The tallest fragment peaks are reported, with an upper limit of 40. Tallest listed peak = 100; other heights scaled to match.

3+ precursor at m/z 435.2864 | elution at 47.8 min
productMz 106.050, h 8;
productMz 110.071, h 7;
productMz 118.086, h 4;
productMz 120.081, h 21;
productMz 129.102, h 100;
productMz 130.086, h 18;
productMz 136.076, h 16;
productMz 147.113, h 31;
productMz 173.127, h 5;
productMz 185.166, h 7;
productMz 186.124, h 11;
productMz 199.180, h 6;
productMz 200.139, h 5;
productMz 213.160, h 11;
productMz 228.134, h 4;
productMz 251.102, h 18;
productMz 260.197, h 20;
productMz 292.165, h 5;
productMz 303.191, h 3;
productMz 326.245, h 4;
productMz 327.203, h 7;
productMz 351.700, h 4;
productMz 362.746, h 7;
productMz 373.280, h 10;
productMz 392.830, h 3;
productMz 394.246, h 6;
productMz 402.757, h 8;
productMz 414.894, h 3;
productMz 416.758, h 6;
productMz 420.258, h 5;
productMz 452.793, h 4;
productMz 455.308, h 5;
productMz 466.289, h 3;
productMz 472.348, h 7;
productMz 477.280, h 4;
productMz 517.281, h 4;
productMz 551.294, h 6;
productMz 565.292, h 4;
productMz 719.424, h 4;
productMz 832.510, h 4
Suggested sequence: GKKYKNIVLLK - near certain
Mods: none; Chemical formula: C62H110N16O14; Theoretical neutral mass: 1302.8387 Da; Error: -1.1 ppm; Matched intensity: 64%; Cleavages seen: 8 of 10; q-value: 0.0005
Ions assigned:
productMz 106.050, h 8, label ?;
productMz 110.071, h 7, label ?;
productMz 118.086, h 4, label ?;
productMz 120.081, h 21, label ?;
productMz 129.102, h 100, label y(1)-H2O;
productMz 130.086, h 18, label y(1)-NH3;
productMz 136.076, h 16, label Imm-Y;
productMz 147.113, h 31, label y(1);
productMz 173.127, h 5, label ?;
productMz 185.166, h 7, label ?;
productMz 186.124, h 11, label b(2);
productMz 199.180, h 6, label ?;
productMz 200.139, h 5, label ?;
productMz 213.160, h 11, label ?;
productMz 228.134, h 4, label ?;
productMz 251.102, h 18, label ?;
productMz 260.197, h 20, label y(2);
productMz 292.165, h 5, label ?;
productMz 303.191, h 3, label b(5)++;
productMz 326.245, h 4, label int. IVL;
productMz 327.203, h 7, label int. NIV;
productMz 351.700, h 4, label b(6)-NH3++;
productMz 362.746, h 7, label ?;
productMz 373.280, h 10, label y(3);
productMz 392.830, h 3, label ?;
productMz 394.246, h 6, label ?;
productMz 402.757, h 8, label ?;
productMz 414.894, h 3, label ?;
productMz 416.758, h 6, label b(7)++;
productMz 420.258, h 5, label int. KKY;
productMz 452.793, h 4, label ?;
productMz 455.308, h 5, label ?;
productMz 466.289, h 3, label b(8)++;
productMz 472.348, h 7, label y(4);
productMz 477.280, h 4, label b(4);
productMz 517.281, h 4, label ?;
productMz 551.294, h 6, label ?;
productMz 565.292, h 4, label ?;
productMz 719.424, h 4, label b(6);
productMz 832.510, h 4, label b(7)

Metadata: Species sampled: Homo sapiens. Sample details: material: peripheral blood mononuclear cells; clinical group: acute myeloid leukemia; extract: HLA-bound peptides (immunoprecipitation). No protease digestion was performed before the peptides were measured. For these spectra the fragmentation method was HCD.